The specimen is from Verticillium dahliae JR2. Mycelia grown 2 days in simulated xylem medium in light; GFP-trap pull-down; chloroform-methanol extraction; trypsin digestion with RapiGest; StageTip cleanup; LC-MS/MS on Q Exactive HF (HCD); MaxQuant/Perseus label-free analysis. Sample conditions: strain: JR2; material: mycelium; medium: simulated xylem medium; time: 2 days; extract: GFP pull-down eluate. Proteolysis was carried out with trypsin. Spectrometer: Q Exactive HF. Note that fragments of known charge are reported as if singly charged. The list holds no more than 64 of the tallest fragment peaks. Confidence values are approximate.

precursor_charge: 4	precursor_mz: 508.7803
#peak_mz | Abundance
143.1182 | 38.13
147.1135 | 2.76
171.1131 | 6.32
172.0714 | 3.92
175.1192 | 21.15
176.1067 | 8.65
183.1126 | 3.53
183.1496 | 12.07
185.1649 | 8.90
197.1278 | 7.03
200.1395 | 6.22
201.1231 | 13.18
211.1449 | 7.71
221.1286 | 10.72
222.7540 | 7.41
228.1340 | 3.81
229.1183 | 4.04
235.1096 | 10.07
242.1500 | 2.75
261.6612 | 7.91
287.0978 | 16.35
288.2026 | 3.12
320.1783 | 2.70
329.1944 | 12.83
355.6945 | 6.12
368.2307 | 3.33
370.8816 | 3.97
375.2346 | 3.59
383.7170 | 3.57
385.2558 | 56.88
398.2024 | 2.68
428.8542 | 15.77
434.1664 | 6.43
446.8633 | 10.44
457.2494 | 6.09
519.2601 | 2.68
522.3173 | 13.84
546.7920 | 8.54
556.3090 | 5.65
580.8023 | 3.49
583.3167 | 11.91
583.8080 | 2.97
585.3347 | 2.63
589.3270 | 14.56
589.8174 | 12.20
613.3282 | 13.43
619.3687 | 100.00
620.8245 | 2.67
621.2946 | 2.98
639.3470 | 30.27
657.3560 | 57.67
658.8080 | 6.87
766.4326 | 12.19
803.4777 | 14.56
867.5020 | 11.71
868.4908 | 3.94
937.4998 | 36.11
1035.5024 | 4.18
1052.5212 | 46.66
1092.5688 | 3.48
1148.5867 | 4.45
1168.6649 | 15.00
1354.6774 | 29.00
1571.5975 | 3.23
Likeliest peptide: AGIKGETPLIDGNFPHPIR, probability 0.99
Modifications: none; Chemical formula: C92H146N26O26; Theoretical neutral mass: 2031.0902 Da; Explained intensity: 65%; Source protein: Nuclear movement protein nudC (BJF96_g841, A0A2J8EES7); Taxon: Verticillium dahliae; Residues whose order the peaks leave open: A1-I3, K4-E6, P8-L9, G12-N13
Fragment matches:
| m/z | ion |
|---|---|
| 619.3687 | y5 |
| 657.3560 | b7 |
| 385.2558 | y3 |
| 1052.5212 | y9 |
| 143.1182 | int GI-28 |
| 937.4998 | y8 |
| 639.3470 | b7-18 |
| 175.1192 | y1 |
| 287.0978 | int DGN |
| 522.3173 | y4 |
| 201.1231 | int ID-28 |
| 766.4326 | y6 |
| 183.1496 | int PL-28 |
| 867.5020 | b9 |
| 261.6612 | y4^2 |
| 211.1449 | int PL |
| 434.1664 | int DGNF |
| 171.1131 | int GI |
| 556.3090 | b6 |
| 1148.5867 | y10-17 |
| 1035.5024 | y9-17 |
| 229.1183 | int ID |
| 172.0714 | int GN |
| 383.7170 | y6^2 |
| 368.2307 | y3-17 |
| 288.2026 | y2 |
| 242.1500 | b3 |
| 320.1783 | b7-18^2 |